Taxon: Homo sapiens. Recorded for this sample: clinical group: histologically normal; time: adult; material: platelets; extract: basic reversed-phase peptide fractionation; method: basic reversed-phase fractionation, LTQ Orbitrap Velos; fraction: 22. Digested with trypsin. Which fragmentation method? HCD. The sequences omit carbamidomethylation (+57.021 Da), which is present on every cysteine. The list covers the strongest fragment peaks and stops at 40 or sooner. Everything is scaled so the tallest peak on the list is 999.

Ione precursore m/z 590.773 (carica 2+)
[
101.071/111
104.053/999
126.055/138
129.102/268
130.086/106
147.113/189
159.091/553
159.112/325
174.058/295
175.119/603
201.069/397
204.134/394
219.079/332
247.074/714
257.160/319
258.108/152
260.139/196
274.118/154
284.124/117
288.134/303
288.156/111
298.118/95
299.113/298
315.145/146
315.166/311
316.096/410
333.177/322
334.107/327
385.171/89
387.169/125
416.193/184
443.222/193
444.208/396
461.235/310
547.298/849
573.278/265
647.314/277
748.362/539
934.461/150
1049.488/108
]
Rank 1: MDSVTWQEGK
Confidence: 0.90
Bond coverage: 9 of 9
Observed mass: 1179.531 Da
Fragment assignments: {"imm(Q)": 101.071, "imm(M)": 104.053, "y1-H2O": 129.102, "y1-NH3": 130.086, "y1": 147.113, "imm(W)": 159.091, "y2": 204.134, "a2": 219.079, "b2": 247.074, "internal-QE": 258.108, "internal-TW-CO": 260.139, "internal-TW": 288.134, "internal-SVT": 288.156, "internal-WQ": 315.145, "y3-H2O": 315.166, "b3-H2O": 316.096, "y3": 333.177, "b3": 334.107, "internal-TWQ": 416.193, "y4-H2O": 443.222, "y4-NH3": 444.208, "y4": 461.235, "y5": 647.314, "y6": 748.362, "y8": 934.461, "y9": 1049.488}